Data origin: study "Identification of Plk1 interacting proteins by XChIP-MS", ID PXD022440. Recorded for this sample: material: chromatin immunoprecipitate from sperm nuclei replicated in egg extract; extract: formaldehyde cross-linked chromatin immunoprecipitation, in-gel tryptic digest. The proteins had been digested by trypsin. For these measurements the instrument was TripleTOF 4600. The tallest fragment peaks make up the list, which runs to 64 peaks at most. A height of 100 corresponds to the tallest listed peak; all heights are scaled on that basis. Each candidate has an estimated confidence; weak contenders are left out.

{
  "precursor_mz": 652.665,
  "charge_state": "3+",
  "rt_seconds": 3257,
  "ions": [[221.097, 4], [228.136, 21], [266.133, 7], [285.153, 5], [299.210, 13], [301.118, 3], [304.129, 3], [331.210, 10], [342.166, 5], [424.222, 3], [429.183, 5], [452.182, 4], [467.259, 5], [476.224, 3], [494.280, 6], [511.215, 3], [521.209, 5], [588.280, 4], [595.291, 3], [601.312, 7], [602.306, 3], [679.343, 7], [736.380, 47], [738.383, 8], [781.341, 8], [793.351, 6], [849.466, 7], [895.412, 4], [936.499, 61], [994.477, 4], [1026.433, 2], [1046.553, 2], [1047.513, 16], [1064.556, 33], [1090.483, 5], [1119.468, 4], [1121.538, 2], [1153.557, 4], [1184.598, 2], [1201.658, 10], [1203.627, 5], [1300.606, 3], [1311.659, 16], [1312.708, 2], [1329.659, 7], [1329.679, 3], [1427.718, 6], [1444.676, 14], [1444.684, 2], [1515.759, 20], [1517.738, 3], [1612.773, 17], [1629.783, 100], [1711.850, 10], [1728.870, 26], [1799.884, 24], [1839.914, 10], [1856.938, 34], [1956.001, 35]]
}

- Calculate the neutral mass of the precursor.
  The expression (m/z − 1.00728) × 3 evaluates to 1954.973 Da.

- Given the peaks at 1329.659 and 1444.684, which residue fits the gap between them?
  Delta = 115.025; match: aspartate (D) (residue mass 115.027).

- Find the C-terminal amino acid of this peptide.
  Arginine, written R.

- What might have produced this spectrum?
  {"VGAVNADQHQSLGGQYGVR": "firm, 99%"}

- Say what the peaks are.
  1629.783 [y15] | 936.499 [y9] | 736.380 [y7] | 1856.938 [y18] | 1064.556 [y10] | 1728.870 [y16] | 1799.884 [y17] | 228.136 [b3] | 1515.759 [y14] | 1612.773 [y15-NH3] | 1311.659 [y12-H2O] | 1047.513 [y10-NH3] | 1711.850 [y16-NH3] | 1839.914 [y18-NH3] | 331.210 [y3] | 679.343 [y6] | 1329.659 [y12] | 601.312 [y11++] | 849.466 [y8] | 494.280 [y4] | 1090.483 [b11-NH3] | 301.118 [int. NAD] | 424.222 [b5-NH3] | 602.306 [b12-NH3++] | 1046.553 [y10-H2O] | 1184.598 [y11-NH3] | 1444.684 [y13]